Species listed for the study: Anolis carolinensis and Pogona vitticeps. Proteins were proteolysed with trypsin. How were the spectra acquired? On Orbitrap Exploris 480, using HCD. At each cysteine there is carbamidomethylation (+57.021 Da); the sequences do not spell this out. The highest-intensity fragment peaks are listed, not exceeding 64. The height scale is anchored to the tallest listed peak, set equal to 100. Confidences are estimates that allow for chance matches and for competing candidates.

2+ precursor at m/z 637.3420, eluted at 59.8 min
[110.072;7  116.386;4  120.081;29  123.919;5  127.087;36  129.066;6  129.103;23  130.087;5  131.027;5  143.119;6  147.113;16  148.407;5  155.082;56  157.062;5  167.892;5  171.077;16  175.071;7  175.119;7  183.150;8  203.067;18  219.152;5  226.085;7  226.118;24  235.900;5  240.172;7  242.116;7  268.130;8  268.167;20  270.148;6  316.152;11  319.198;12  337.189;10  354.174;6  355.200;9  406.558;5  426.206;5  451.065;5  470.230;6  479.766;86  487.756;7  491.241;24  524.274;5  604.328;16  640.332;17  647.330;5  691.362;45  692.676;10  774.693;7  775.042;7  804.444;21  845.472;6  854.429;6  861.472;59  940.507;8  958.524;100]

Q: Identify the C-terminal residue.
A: Lysine, i.e. K.

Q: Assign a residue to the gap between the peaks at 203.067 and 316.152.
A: Observed difference: 113.085. Matching residue: leucine or isoleucine (L/I). Residue mass: 113.084.

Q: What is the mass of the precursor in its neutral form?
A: 1272.669 Da, the result of (m/z minus 1.00728) times 2.

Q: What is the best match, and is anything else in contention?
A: SDIPGLSIGDTAK, 99%

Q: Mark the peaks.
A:
mz,ion
127.087,internal PG-CO
129.103,y1-H2O
130.087,y1-NH3
147.113,y1
155.082,internal PG
175.071,a2
203.067,b2
268.167,internal IPG
316.152,b3
319.198,y3
355.200,internal PGLS
470.230,b5
479.766,y10++
491.241,y5
604.328,y6
691.362,y7
804.444,y8
861.472,y9
940.507,y10-H2O
958.524,y10

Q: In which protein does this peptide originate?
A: High mobility group protein B2 (HMGB2, A0ABM5GIR7, Pogona vitticeps), residues 114 to 126.

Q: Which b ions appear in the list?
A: b2, b3 and b5.

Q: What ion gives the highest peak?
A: The peak at m/z 958.524 is the ion y10, which here means the last 10 residues (PGLSIGDTAK), charge 1+.